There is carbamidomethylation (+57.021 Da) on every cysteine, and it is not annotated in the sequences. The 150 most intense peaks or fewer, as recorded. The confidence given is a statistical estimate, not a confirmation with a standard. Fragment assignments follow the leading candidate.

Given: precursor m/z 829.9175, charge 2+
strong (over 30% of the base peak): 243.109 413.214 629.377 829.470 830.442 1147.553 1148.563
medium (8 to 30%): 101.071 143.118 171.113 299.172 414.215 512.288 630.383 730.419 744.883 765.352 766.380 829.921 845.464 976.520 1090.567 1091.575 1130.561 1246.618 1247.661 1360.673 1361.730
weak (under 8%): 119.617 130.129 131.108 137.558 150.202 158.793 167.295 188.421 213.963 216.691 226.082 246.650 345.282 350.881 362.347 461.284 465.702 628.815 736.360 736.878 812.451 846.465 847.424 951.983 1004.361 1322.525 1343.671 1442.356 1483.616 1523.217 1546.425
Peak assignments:
- 461.284: y4
- 629.377: y6 +PA
- 730.419: y7 +T
- 1147.553: y11
- 1246.618: y12 +V
- 1360.673: y13 +N
- 171.113: b2 +AV
- 299.172: b3 +Q
- 413.214: b4 +N
- 512.288: b5 +V
- 736.360: y14-NH3 2+
- 143.118: a2
- 829.921: prec 2+
- 243.109: int QN
- 101.071: imm. Q
- 414.215: b4 iso1
- 630.383: y6 iso1
- 1148.563: y11 iso1
Best hit: AVQNVGNMDTPASRAK (confidence 99%)
Theoretical neutral mass: 1657.8206 Da | Mass error: -0.1 ppm | Intensity explained: 54% | Bonds covered: 7 of 15 | Order taken from the database: A1-V2, G6-D9, P11-A12, S13-K16

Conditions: Sample source (organism): Homo sapiens. Enzyme used for proteolysis: trypsin. Fragmented using HCD.